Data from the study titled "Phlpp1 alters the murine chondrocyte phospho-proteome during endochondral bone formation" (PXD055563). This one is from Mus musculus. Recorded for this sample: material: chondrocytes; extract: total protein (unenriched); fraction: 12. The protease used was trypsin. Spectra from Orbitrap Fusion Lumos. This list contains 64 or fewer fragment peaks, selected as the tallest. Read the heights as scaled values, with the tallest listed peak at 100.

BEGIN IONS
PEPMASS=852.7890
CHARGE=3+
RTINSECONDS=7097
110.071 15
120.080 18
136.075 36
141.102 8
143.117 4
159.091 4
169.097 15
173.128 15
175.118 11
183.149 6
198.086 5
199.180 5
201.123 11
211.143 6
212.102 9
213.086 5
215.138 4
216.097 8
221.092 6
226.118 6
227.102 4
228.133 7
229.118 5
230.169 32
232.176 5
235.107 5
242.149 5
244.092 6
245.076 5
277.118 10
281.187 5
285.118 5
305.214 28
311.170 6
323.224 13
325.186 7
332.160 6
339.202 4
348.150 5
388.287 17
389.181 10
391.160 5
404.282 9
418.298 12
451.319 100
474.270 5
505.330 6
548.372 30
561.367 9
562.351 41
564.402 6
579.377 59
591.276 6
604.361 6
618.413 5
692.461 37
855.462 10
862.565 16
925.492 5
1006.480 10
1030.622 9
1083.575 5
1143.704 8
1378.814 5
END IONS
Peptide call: SLSQSFENLLDEPAYGLIQK(tmtpro) (0.90)
Modifications: a TMTpro tag on K20 | Elemental formula: C109[13C]7H183N25[15N]2O37 | Monoisotopic mass: 2555.3444 Da | Mass error: +0.3 ppm | Matched intensity: 62% | Backbone bonds with an ion: 6 of 19 | Taxon: Mus musculus | Measured neutral mass: 2555.345 Da
Peaks accounted for: y1 (451.319) | y2 (579.377) | y2-NH3 (562.351) | y3 (692.461) | immonium Y (136.075) | cleaved tag (305.214) | immonium F (120.080) | y5 (862.565) | int. PA (169.097) | a2 (173.128) | b2 (201.123) | int. PAYG (389.181) | b9 (1006.480) | int. FE (277.118) | y2-H2O (561.367) | int. SQ (216.097) | int. PA-CO (141.102) | int. NL (228.133) | int. EN (244.092) | int. PAY (332.160) | int. YG (221.092) | int. IQ (242.149) | int. LD (229.118) | int. SQ-H2O (198.086) | int. SF (235.107) | int. DE (245.076) | int. FEN (391.160) | int. EP (227.102)